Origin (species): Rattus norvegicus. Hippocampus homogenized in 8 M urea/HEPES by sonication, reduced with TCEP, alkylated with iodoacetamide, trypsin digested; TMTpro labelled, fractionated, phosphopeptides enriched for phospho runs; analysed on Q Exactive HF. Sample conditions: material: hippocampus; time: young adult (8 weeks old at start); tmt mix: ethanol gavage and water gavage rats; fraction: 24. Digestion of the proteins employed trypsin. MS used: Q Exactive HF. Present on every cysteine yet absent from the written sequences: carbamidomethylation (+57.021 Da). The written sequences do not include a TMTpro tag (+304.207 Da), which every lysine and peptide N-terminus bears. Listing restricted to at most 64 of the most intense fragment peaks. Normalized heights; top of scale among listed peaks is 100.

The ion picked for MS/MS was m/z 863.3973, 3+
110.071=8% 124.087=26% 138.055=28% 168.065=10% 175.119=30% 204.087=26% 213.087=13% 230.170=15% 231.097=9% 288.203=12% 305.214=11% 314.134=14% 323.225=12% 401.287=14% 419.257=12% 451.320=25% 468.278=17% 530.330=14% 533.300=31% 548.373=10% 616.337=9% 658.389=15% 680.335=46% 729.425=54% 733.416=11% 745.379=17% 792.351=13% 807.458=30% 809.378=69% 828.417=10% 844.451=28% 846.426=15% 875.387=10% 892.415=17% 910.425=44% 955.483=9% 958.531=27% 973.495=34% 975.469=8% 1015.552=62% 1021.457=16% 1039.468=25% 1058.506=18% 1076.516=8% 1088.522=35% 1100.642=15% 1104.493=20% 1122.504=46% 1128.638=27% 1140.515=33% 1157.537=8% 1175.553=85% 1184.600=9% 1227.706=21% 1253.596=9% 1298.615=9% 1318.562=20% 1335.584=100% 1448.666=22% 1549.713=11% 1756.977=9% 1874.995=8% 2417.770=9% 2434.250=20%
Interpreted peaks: 175.12 is y_1, 213.09 is int. ET-H2O, 231.10 is int. ET, 288.20 is y_2, 305.21 is tag ion, 401.29 is y_3, 419.26 is b_1, 530.33 is y_4, 533.30 is b_2, 616.34 is b_3-CH4SO, 658.39 is y_5, 680.34 is b_3, 729.43 is y_6, 745.38 is b_4-CH4SO, 792.35 is b_4-NH3, 809.38 is b_4, 844.45 is y_7, 846.43 is b_5-CH4SO, 892.42 is b_5-H2O, 910.43 is b_5, 955.48 is y_8-H2O, 973.50 is y_8, 975.47 is b_6-CH4SO, 1021.46 is b_6-H2O, 1039.47 is b_6, 1076.52 is b_7-CH4SO, 1088.52 is y_9, 1122.50 is b_7-H2O, 1140.52 is b_7, 1157.54 is y_10-H2O, 1175.55 is y_10, 1253.60 is b_8, 1318.56 is y_11-NH3, 1335.58 is y_11, 1448.67 is y_12, 1549.71 is y_13
Assignment: NNM(ox)ETETLCSDEDAQELLR
How sure: 99%
Mods: oxidation on M3
Precursor error: -0.1 ppm
Intensity explained: 65%
Backbone bonds with an ion: 18 of 18
Source protein: Rap guanine nucleotide exchange factor 2 (Rapgef2, F1M386)
Protein's organism: Rattus norvegicus
Precursor neutral mass: 2587.170 Da